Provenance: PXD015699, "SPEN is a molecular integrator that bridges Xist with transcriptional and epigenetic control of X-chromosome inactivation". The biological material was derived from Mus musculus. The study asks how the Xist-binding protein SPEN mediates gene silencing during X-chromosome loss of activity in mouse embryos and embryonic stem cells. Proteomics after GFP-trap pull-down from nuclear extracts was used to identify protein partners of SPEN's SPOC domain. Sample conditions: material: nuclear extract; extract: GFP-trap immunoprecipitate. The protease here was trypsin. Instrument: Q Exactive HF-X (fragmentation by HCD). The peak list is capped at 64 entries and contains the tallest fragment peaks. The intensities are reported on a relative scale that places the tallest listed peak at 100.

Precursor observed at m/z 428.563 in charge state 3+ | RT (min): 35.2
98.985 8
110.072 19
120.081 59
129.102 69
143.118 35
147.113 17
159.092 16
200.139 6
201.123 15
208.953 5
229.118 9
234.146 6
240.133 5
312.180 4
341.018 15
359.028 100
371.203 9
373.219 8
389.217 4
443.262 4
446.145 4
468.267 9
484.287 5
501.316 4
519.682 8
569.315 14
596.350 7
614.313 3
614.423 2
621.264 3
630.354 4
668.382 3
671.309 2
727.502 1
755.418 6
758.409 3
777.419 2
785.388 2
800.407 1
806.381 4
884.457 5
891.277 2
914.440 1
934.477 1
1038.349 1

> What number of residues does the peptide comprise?
The peptide is 10 residues long.

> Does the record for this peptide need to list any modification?
None.

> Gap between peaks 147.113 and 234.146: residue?
The peaks are 87.033 apart, matching serine (S) with residue mass 87.032.

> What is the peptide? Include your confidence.
KQLEDWLHSK (confidence 99%)

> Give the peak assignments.
129.10 -> y1-H2O+; 120.08 -> b2-H2O++; 110.07 -> imm H; 147.11 -> y1+; 159.09 -> imm W; 371.20 -> y3+; 234.15 -> y2+; 484.29 -> y4+; 240.13 -> b2-NH3+; 614.31 -> b5+; 785.39 -> y6+; 914.44 -> y7+; 800.41 -> b6+

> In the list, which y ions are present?
y1, y2, y3, y4, y6 and y7.